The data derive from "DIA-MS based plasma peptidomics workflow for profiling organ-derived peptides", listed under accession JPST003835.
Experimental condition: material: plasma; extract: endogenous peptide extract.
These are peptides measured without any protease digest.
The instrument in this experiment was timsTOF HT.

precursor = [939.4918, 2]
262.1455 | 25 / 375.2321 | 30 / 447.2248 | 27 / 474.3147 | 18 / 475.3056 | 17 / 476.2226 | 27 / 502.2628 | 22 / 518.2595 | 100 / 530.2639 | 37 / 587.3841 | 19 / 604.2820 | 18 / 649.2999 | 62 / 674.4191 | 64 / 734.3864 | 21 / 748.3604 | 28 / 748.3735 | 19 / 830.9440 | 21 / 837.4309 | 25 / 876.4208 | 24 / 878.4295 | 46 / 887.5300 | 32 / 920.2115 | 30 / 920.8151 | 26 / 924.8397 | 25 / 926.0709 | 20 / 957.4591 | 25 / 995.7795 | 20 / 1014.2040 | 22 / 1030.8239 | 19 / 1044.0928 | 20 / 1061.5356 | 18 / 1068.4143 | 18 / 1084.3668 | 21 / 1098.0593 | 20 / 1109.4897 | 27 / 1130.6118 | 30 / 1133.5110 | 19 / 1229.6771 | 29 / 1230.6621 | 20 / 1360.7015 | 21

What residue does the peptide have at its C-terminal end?
It is arginine (R).

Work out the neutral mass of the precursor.
(m/z − 1.00728) × 2 = 1876.969 Da.

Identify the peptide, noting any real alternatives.
AFVEAMVNENVSLVISR, very high

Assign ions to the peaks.
m/z 375.2321: y3
m/z 447.2248: b4
m/z 518.2595: b5
m/z 587.3841: y5
m/z 649.2999: b6
m/z 674.4191: y6
m/z 748.3735: b7
m/z 887.5300: y8
m/z 1130.6118: y10
m/z 1229.6771: y11
m/z 1360.7015: y12

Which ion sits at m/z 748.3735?
Peak m/z 748.3735 -> b7: the first 7 residues (AFVEAMV), charge 1+.